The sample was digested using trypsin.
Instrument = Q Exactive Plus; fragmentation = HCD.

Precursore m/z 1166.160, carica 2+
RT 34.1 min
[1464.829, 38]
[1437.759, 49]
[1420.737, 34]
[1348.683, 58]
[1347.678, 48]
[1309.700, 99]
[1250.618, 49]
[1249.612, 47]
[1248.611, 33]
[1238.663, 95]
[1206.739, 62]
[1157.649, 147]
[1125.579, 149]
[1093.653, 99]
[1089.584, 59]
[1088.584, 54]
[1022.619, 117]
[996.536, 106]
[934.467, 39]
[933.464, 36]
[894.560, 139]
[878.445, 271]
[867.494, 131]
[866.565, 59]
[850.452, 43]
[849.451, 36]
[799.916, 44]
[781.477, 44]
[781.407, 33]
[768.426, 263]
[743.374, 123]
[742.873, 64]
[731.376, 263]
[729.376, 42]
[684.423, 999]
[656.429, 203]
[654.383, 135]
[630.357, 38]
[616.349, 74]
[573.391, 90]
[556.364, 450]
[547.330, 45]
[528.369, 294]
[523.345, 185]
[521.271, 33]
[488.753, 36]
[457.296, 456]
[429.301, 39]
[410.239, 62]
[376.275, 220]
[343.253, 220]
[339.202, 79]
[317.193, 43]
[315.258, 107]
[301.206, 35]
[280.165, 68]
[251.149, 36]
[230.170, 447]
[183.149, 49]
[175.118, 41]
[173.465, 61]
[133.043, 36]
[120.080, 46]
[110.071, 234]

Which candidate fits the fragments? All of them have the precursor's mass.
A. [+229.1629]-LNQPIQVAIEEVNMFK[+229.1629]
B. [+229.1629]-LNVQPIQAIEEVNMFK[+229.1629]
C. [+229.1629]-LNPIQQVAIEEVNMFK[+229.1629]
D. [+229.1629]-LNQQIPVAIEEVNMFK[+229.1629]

[+229.1629]-LNVQPIQAIEEVNMFK[+229.1629], labeled B. In terms of matched b and y ions, the counts are 15 for A, 20 for B, 15 for C and 15 for D.

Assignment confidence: 99%
Annotated peaks: immonium F (120.080); intact tag (230.170); a1 (315.258); int. QPI (339.202); b1 (343.253); y1 (376.275); int. PIQA (410.239); a2 (429.301); b2 (457.296); y2 (523.345); a3 (528.369); b3 (556.364); y3 (654.383); a4 (656.429); b4 (684.423); y4 (768.426); b5 (781.477); a6 (866.565); y5 (867.494); b6 (894.560); y6 (996.536); b7 (1022.619); b8 (1093.653); y7 (1125.579); precursor-NH3++ (1157.649); b9 (1206.739); y8 (1238.663); y9 (1309.700); y10-NH3 (1420.737); y10 (1437.759); b11 (1464.829)
Likely interfering peptide: [+229.1629]-ATVDDFPLC[+57.0215]VHLVSNEYEQLSSEALEAAR (3+), giving y1 (175.118); y3 (317.193); b4 (616.349); y6 (630.357); b5 (731.376); b6 (878.445); y9 (933.464); b8 (1088.584); b9 (1248.611); b10 (1347.678)